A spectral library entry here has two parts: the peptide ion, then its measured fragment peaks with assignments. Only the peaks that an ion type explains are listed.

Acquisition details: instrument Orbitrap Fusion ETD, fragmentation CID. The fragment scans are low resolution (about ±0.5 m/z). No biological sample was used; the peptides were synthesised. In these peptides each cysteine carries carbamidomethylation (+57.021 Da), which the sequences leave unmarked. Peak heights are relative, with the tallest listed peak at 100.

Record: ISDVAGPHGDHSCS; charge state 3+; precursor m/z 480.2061
Peak: 201.1 / 10 b2
Peak: 316.1 / 2 b3
Peak: 415.2 / 3 b4
Peak: 468.1 / 8 b5-H2O or y9-H2O 2+
Peak: 474.3 / 19 p-H2O 3+
Peak: 512.9 / 20 y10 2+
Peak: 562.3 / 11 y11 2+
Peak: 619.9 / 100 y12 2+
Peak: 654.4 / 8 y13-H2O 2+
Peak: 663.4 / 92 y13 2+
Posterior probability: 99%

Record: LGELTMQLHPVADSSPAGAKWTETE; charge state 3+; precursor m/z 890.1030
Peak: 545.4 / 43 y10 2+
Peak: 589.0 / 8 y11 2+ or y17-H2O 3+
Peak: 694.4 / 9 b13-H2O 2+
Peak: 703.6 / 15 b13 2+
Peak: 725.4 / 10 y14 2+
Peak: 781.6 / 41 b15-H2O 2+
Peak: 790.6 / 31 b15 2+ or y22 3+
Peak: 793.4 / 15 y6
Peak: 823.3 / 17 y16 2+
Peak: 841.3 / 30 b24 3+
Peak: 864.3 / 11 y7
Peak: 865.5 / 16 b17-H2O 2+
Peak: 868.4 / 11 b8-H2O
Peak: 874.6 / 28 b17 2+
Peak: 921.4 / 28 y8
Peak: 938.6 / 17 b19 2+
Peak: 948.7 / 27 y18 2+
Peak: 992.5 / 13 y9
Peak: 993.5 / 10 y9 M+1
Peak: 1012.6 / 26 y19 2+
Peak: 1023.5 / 20 b9
Peak: 1024.4 / 8 b9 M+1
Peak: 1078.2 / 72 y20 2+
Peak: 1089.5 / 84 y10
Peak: 1090.5 / 34 y10 M+1
Peak: 1095.7 / 17 b21 2+
Peak: 1128.8 / 100 y21 2+
Peak: 1146.3 / 28 b22 2+
Peak: 1176.4 / 15 y11
Peak: 1185.3 / 40 y22 2+
Peak: 1201.8 / 8 b23-H2O 2+ or b11-H2O
Peak: 1210.8 / 98 b23 2+
Peak: 1249.9 / 12 y23 2+
Peak: 1252.3 / 10 b24-H2O 2+
Peak: 1261.4 / 40 b24 2+
Peak: 1263.5 / 9 y12
Peak: 1278.4 / 17 y24 2+
Peak: 1579.8 / 24 b15
Peak: 1580.8 / 15 b15 M+1
Posterior probability: 99%